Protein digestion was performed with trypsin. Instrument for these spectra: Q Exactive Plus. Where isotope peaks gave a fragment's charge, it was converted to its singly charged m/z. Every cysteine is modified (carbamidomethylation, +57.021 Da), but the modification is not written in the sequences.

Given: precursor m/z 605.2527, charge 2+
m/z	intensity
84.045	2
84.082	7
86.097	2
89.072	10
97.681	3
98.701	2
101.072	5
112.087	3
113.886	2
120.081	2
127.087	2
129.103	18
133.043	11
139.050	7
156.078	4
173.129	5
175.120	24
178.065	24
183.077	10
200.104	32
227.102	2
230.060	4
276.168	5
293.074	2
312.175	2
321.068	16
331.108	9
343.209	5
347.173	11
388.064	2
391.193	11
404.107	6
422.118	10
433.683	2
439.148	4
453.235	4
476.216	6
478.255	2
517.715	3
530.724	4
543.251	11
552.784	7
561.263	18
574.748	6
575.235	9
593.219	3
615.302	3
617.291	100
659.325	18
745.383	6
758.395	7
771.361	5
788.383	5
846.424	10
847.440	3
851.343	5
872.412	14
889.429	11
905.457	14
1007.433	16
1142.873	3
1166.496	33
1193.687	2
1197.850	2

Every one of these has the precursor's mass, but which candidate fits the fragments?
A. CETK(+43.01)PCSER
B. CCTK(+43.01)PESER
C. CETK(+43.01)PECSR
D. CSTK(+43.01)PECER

B
The counts of b and y ions that match are 2 for A, 8 for B, 1 for C and 1 for D.

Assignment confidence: fairly confident
Labelled peaks: 84.045 imm. E-H2O | 112.087 imm. R-NH3 | 133.043 a1 | 175.120 y1 | 293.074 a2 | 321.068 b2 | 391.193 y3 | 404.107 b3-H2O | 422.118 b3 | 593.219 b4 | 617.291 y5 | 771.361 y6-NH3 | 788.383 y6 | 872.412 y7-NH3 | 889.429 y7